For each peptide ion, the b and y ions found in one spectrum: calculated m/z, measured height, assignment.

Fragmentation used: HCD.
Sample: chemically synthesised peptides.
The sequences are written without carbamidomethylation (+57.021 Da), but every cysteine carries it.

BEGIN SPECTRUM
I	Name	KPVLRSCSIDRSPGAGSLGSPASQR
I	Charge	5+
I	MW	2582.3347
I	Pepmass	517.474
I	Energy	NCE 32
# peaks
970.013 | 12 [b19++] / 884.960 | 22 [b17++] / 841.444 | 14 [b16++] / 812.933 | 4 [b15++] / 702.353 | 9 [y7]
676.021 | 5 [b20+++] / 647.011 | 23 [b19+++] / 645.331 | 10 [y6] / 628.004 | 9 [b18+++] / 590.309 | 46 [b17+++]
578.811 | 6 [b10++] / 561.298 | 18 [b16+++] / 558.299 | 74 [y5] / 544.278 | 3 [y12++] / 542.291 | 4 [b15+++]
518.612 | 19 [b14+++] / 515.767 | 4 [y11++] / 461.247 | 67 [y4] / 390.210 | 43 [y3] / 323.169 | 8 [y6++]
303.178 | 6 [y2] / 279.653 | 100 [y5++] / 226.155 | 3 [b2] / 175.119 | 29 [y1]
END SPECTRUM

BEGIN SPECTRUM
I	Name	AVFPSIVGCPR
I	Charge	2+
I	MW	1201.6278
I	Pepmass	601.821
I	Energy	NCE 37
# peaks
1032.530 | 15 [y9] / 885.461 | 100 [y8] / 788.408 | 70 [y7] / 701.376 | 32 [y6] / 588.292 | 65 [y5]
516.768 | 2 [y9++] / 489.224 | 44 [y4] / 443.234 | 18 [y8++] / 432.202 | 4 [y3] / 351.192 | 1 [y6++]
318.181 | 3 [b3] / 272.172 | 8 [y2] / 175.119 | 3 [y1] / 171.113 | 25 [b2]
END SPECTRUM

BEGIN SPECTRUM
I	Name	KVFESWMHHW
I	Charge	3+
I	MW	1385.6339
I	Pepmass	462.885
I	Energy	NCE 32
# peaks
1045.492 | 10 [b8] / 1012.409 | 14 [y7] / 883.367 | 21 [y6] / 610.255 | 29 [y4] / 591.314 | 9 [b5]
580.243 | 10 [y8++] / 479.215 | 45 [y3] / 442.187 | 8 [y6++] / 342.156 | 100 [y2] / 228.171 | 8 [b2]
205.097 | 31 [y1]
END SPECTRUM

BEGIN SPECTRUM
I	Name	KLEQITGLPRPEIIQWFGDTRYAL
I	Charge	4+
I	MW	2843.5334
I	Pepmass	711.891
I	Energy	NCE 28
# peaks
1128.547 | 14 [y9] / 952.044 | 34 [b16++] / 942.468 | 32 [y8] / 906.153 | 2 [y23+++] / 905.154 | 11 [b23+++]
883.525 | 4 [b8] / 881.474 | 5 [b22+++] / 859.004 | 100 [b15++] / 827.120 | 4 [b21+++] / 825.445 | 3 [y21+++]
794.975 | 55 [b14++] / 770.441 | 3 [b7] / 738.433 | 63 [b13++] / 713.419 | 1 [b6] / 711.381 | 35 [y18+++]
681.891 | 15 [b12++] / 635.031 | 2 [b16+++] / 628.807 | 2 [y10++] / 623.351 | 24 [y5] / 612.372 | 4 [b5]
564.777 | 4 [y9++] / 522.303 | 3 [y4] / 471.738 | 8 [y8++] / 242.186 | 2 [b2] / 203.139 | 4 [y2]
132.102 | 10 [y1]
END SPECTRUM

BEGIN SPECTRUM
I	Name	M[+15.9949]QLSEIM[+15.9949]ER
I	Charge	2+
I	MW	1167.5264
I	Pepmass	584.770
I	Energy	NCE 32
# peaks
1021.498 | 6 [y8] / 893.440 | 63 [y7] / 780.356 | 100 [y6] / 718.344 | 1 [b6] / 693.324 | 21 [y5]
564.281 | 25 [y4] / 511.253 | 1 [y8++] / 476.217 | 3 [b4] / 451.197 | 16 [y3] / 390.681 | 1 [y6++]
389.185 | 41 [b3] / 304.162 | 6 [y2] / 276.101 | 65 [b2] / 175.119 | 11 [y1]
END SPECTRUM